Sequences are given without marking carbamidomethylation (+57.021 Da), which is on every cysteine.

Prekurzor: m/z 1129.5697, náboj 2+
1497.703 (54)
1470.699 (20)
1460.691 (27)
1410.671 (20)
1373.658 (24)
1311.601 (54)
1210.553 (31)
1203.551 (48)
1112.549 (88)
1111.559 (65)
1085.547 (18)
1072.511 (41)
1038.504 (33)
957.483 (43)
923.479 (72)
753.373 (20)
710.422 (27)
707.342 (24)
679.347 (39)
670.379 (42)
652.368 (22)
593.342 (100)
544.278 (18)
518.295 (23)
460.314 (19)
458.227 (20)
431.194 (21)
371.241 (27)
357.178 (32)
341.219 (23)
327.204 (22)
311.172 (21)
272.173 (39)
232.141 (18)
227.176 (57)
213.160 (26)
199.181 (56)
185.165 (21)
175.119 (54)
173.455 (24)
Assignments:
- 175.119: y1 +R
- 232.141: y2 +G
- 753.373: y7
- 923.479: y9 +GI
- 1038.504: y10 +D
- 1210.553: y12 +GD
- 1311.601: y13 +T
- 1410.671: y14 +V
- 1497.703: y15 +S
- 213.160: b2 +IV
- 327.204: b3 +N
- 185.165: a2
Sequence: IVNYGTISVTGDDGIGMYAVGR (0.90)
Error: +8.8 ppm | Matched intensity: 30% | Cleavages seen: 11 of 21 | Protein: Autotransporter beta-domain protein (HMPREF0397_0697, D5RBW2) | Location: 1549-1570 | Species: Fusobacterium nucleatum | Order taken from the database: I1-V2, Y4-I7, G11-D12, G14-I15, G16-V20

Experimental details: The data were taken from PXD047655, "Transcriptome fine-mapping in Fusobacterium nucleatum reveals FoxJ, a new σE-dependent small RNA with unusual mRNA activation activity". Taxonomy: Fusobacterium nucleatum subsp. nucleatum ATCC 23726. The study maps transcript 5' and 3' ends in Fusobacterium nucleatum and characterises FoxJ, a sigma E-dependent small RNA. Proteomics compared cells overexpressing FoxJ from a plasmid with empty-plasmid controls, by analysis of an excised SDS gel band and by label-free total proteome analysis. Recorded for this sample: strain: ATCC 23726; material: cells; genome: NZ_CP028109.1. enzyme=trypsin. MS instrument: Orbitrap Fusion | fragmentation: HCD.